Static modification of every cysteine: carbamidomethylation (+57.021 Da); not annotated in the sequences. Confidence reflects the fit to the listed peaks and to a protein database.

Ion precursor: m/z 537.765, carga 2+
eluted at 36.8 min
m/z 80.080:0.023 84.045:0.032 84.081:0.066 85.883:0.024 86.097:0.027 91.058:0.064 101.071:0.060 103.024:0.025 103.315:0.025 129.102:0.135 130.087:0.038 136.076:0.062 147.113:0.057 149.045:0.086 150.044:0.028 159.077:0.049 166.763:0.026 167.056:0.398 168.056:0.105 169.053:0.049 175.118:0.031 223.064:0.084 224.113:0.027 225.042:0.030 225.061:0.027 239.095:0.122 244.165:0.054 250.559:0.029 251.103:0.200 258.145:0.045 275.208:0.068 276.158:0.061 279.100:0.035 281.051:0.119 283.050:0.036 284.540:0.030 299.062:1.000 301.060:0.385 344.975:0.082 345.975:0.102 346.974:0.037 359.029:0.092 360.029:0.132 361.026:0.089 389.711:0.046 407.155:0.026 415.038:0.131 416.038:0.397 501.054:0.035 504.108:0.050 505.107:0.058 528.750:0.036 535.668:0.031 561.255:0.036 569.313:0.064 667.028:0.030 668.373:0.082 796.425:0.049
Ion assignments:
84.05 imm Q-NH3
84.08 imm K-NH3
101.07 imm Q
129.10 y1-H2O
130.09 y1-NH3
136.08 imm Y
147.11 y1
244.17 y2
251.10 a2
279.10 b2
389.71 y7-H2O^2+
407.16 b3
528.75 precursor-H2O^2+
569.31 y5
668.37 y6
796.43 y7
Best candidate: DYQVSHTPK (prob. 90%)
Modified residues: none; Monoisotopic mass: 1073.5142 Da; Backbone bonds with an ion: 5 of 8; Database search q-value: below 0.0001; Measured neutral mass: 1073.515 Da

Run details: The sample originates from Staphylococcus aureus. Sample conditions: material: cytoplasmic proteins; method: label-free nanoLC-MS/MS. Proteolysis: trypsin.